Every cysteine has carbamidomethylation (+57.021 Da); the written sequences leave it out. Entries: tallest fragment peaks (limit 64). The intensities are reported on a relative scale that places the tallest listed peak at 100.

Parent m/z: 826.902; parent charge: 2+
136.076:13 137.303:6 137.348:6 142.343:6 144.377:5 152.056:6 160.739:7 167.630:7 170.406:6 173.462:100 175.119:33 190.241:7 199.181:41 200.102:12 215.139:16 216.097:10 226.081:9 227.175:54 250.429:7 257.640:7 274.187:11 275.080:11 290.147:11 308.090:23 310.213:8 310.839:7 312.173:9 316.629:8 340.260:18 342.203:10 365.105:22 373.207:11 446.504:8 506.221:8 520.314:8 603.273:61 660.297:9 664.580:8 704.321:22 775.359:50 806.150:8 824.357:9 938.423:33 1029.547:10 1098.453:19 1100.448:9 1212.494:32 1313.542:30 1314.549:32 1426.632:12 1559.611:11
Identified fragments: 175.119 = y1 +R; 290.147 = y2 +D; 506.221 = y4 +SE; 603.273 = y5 +P; 704.321 = y6 +T; 775.359 = y7 +A; 938.423 = y8 +Y; 1098.453 = y9 +C; 1212.494 = y10 +N; 1313.542 = y11 +T; 1426.632 = y12 +L; 227.175 = b2 +LL; 340.260 = b3 +L; 199.181 = a2; 215.139 = internal LT; 216.097 = internal TN; 275.080 = internal NC; 136.076 = immonium Y; 1314.549 = y11 M+1
Top hit: LLLTNCYATPSEDR (99%)
Bonds covered: 11 of 13
Order not shown by the fragments: S11-E12

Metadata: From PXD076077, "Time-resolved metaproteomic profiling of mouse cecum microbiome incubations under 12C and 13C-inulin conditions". Cecal microbial cells incubated anaerobically at 37 °C in 10-fold diluted Gifu medium with 4 g/l inulin or U-13C-inulin; proteins trypsin-digested; label-free DDA LC-MS/MS on Orbitrap Fusion. Proteins were proteolysed with trypsin. Mass spectrometer: Orbitrap Fusion. Fragmentation method: HCD.